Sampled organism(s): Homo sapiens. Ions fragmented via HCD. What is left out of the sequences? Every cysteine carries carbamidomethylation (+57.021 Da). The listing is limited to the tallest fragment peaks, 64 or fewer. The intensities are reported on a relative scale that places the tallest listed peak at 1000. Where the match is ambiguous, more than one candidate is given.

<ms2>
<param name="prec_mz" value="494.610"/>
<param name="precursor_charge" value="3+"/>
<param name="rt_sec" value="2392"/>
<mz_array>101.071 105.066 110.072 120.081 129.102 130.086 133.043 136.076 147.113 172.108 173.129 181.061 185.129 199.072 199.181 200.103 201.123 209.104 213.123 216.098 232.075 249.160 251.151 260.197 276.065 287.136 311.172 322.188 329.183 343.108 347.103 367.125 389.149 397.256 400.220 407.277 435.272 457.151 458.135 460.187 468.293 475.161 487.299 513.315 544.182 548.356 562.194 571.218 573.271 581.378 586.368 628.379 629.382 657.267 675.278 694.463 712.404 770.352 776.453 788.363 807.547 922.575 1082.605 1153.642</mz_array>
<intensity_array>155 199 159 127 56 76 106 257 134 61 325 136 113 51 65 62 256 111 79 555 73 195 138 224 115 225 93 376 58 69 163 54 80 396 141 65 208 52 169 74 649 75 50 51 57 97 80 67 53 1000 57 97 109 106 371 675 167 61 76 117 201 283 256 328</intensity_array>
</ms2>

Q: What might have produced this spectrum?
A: {"ISQACDLLLAHLK": 0.99}

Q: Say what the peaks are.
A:
581.378 y5
694.463 y6
468.293 y4
216.098 internal SQ
397.256 y3
322.188 internal LAH
675.278 b6
1153.642 y10
173.129 a2
922.575 y8
1082.605 y9
201.123 b2
287.136 internal SQA
260.197 y2
435.272 internal LLAH
807.547 y7
347.103 internal ACD
110.072 imm(H)
101.071 imm(Q)
400.220 b4
251.151 internal HL
147.113 y1
788.363 b7
276.065 internal CD
185.129 internal LA
209.104 internal AH
133.043 imm(C(cam))
657.267 b6-H2O
311.172 b3-H2O
389.149 internal CDL
130.086 y1-NH3
475.161 internal QACD
460.187 internal ACDL
232.075 internal AC
200.103 internal QA
172.108 internal QA-CO
770.352 b7-H2O
329.183 b3
129.102 y1-H2O

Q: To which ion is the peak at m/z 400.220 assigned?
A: The peak at m/z 400.220 is assigned to b4, which represents the first 4 residues (ISQA), charge 1+.

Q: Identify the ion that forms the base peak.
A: m/z 581.378 is assigned as y5, that is, the last 5 residues (LAHLK), charge 1+.